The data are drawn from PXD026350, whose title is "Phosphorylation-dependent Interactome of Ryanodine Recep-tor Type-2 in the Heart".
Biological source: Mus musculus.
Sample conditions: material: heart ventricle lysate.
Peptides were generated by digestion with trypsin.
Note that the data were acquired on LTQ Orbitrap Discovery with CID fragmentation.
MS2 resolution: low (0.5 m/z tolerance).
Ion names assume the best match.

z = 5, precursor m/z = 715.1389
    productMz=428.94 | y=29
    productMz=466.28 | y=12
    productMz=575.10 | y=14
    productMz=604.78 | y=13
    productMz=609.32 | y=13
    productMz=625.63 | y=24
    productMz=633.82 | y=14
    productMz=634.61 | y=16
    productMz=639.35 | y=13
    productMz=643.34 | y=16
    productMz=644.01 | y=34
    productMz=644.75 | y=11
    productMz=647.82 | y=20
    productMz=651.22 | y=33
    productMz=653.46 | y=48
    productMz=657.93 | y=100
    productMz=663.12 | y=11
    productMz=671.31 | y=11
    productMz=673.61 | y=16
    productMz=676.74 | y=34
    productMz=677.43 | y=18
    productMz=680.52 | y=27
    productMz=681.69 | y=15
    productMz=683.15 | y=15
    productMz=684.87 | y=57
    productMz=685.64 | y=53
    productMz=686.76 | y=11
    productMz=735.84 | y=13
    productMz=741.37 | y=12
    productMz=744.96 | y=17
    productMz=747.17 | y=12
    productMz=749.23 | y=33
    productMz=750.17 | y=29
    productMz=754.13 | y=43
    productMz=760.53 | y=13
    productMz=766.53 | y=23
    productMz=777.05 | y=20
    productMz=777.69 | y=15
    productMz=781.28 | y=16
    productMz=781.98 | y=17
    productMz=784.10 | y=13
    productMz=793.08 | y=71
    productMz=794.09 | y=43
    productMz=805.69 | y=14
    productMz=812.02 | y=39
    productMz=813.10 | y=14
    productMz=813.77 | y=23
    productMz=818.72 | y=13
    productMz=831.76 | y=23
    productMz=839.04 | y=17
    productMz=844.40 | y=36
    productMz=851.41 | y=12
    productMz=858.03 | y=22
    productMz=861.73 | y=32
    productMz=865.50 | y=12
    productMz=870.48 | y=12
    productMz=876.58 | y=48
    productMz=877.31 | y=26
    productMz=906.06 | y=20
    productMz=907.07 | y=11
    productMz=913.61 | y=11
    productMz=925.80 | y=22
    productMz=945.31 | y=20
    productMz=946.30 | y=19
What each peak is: 466.28 = y4; 671.31 = b6-H2O; 684.87 = y12 2+; 793.08 = y14 2+; 812.02 = y21 3+ or b21 3+; 844.40 = y22 3+; 861.73 = y15 2+ or b15 2+; 876.58 = y23 3+; 925.80 = y16 2+ or b16 2+; 945.31 = b8
Interpretation: SSEEQKQQPPH(+57.02)SSSQQHSETQGPEFSRPPPR (prob. 0.25); else SSEEQKQQPPHSSSQQH(+57.02)SETQGPEFSRPPPR (prob. 0.10); else anything else (prob. 0.65)
Positional isomers that this scan does not fully resolve.
Observed mass: 3570.658 Da